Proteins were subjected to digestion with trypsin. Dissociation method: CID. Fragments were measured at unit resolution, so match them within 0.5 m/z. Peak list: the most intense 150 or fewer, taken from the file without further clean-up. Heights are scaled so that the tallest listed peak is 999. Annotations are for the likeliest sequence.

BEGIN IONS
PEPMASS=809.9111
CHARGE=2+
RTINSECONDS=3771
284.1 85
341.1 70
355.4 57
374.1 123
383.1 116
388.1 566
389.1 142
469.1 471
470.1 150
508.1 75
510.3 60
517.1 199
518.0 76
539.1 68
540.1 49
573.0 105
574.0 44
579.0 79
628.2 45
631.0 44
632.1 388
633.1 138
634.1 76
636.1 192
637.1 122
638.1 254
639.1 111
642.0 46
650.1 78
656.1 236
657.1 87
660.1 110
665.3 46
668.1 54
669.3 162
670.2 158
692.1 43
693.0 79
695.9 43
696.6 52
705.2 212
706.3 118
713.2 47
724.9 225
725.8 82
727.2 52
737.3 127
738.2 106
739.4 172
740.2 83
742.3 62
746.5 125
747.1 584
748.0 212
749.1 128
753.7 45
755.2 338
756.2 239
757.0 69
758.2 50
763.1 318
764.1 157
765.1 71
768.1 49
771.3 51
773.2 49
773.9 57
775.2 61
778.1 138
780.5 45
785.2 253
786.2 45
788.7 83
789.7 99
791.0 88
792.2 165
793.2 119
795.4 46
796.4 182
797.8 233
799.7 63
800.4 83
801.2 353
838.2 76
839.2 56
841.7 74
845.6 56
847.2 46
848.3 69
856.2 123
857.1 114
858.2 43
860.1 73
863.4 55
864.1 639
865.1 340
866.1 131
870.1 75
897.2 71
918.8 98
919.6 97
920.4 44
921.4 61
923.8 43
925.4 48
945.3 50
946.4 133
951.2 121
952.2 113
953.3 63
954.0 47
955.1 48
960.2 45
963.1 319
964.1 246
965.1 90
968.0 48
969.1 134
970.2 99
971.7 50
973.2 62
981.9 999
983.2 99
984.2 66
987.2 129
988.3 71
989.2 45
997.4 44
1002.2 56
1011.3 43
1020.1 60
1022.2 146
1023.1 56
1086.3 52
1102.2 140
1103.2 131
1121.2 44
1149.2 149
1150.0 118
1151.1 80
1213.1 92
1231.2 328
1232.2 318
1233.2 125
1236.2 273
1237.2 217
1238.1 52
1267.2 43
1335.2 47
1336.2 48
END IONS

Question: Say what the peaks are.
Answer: 388.1 (y4), 517.1 (y5 +E), 632.1 (y6 +D), 763.1 (y7 +M), 864.1 (y8 +T), 963.1 (y9 +V), 1149.2 (y10 +W), 1236.2 (y11 +S), 284.1 (b3 +AVI), 383.1 (b4 +V), 656.1 (b6 +SW), 755.2 (b7 +V), 856.2 (b8 +T), 987.2 (b9 +M), 1102.2 (b10 +D), 1231.2 (b11 +E), 847.2 (y8-NH3), 638.1 (b6-H2O), 737.3 (b7-H2O), 838.2 (b8-H2O), 389.1 (y4 iso1), 518.0 (y5 iso1), 633.1 (y6 iso1), 639.1 (b6-H2O iso1), 657.1 (b6 iso1), 764.1 (y7 iso1), 865.1 (y8 iso1), 964.1 (y9 iso1), 988.3 (b9 iso1), 1150.0 (y10 iso1), 1232.2 (b11 iso1), 1237.2 (y11 iso1)

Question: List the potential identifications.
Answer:
  AVIVSWVTMDEPGSK	0.99